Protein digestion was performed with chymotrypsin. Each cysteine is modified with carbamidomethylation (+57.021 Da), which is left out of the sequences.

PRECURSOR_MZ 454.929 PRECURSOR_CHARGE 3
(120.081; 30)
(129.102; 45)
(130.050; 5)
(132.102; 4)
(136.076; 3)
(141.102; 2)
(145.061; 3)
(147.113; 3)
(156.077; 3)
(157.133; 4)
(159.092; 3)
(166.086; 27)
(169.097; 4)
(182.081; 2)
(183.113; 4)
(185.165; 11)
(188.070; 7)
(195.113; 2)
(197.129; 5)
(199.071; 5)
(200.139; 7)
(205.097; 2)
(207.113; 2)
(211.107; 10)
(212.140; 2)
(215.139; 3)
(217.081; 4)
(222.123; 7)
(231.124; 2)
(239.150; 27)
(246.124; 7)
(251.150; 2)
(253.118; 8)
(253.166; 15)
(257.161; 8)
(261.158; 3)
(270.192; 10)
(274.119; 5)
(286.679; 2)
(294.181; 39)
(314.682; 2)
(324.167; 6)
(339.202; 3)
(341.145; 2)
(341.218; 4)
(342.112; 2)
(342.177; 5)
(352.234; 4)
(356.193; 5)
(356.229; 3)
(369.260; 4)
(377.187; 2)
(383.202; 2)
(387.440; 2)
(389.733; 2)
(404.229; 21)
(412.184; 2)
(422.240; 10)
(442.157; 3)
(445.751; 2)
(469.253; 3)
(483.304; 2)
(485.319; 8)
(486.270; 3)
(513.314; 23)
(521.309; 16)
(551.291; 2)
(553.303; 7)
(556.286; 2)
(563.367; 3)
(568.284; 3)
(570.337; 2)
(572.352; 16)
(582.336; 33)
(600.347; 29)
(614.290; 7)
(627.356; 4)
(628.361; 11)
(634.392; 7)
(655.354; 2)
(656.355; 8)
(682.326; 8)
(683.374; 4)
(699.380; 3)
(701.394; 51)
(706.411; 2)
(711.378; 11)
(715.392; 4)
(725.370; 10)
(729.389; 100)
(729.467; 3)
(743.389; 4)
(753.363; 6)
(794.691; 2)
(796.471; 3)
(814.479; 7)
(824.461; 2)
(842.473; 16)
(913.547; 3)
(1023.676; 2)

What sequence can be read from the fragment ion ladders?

The neutral mass calculated from the precursor m/z 454.929 and charge 3+ is 1361.765 Da.

In the y series, reading runs from the C-terminus and begins at water plus a proton (19.018):
y1 166.086: +147.068 = F
y2 294.181: +128.095 = K
y3 422.240: +128.059 = Q
y4 521.309: +99.069 = V
y5 634.392: +113.083 = L/I
Remaining mass between the last y ion and MH+: 728.38 = an unassigned stretch

b series, N-terminal residue first, counted from a proton (1.007):
b2 270.192: +269.185 = a gap that could be L/I + R
b3 369.260: +99.068 = V
b5 513.314: +144.054 = a gap that could be G + S
b6 600.347: +87.033 = S
b7 729.389: +129.042 = E
b8 842.473: +113.084 = L/I

Partial sequence: [269.185]V[144.054]SELVQKF. L is written for L/I.

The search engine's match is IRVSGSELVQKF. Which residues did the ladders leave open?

- IR: calculated 269.185, observed 269.185
- SG: calculated 144.053, observed 144.054
The peptide's calculated mass is 1361.767 Da.

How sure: confident
Matched peaks:
y1	166.09
y2	294.18
y3	422.24
y4	521.31
y4^2+	261.16
y5	634.39
b2	270.19
b3	369.26
b5	513.31
b5^2+	257.16
b6	600.35
b7	729.39
b8	842.47
y3-H2O	404.23
b2-NH3	253.17
b3-NH3	352.23
b6-H2O	582.34
b7-H2O	711.38
b7-H2O^2+	356.19
b8-H2O	824.46
a5	485.32
a6	572.35
a7	701.39
a8	814.48
int SG	145.06
int SE-H2O	199.07
int SE	217.08
int LVQ	341.22
int VQK	356.23
immonium F	120.08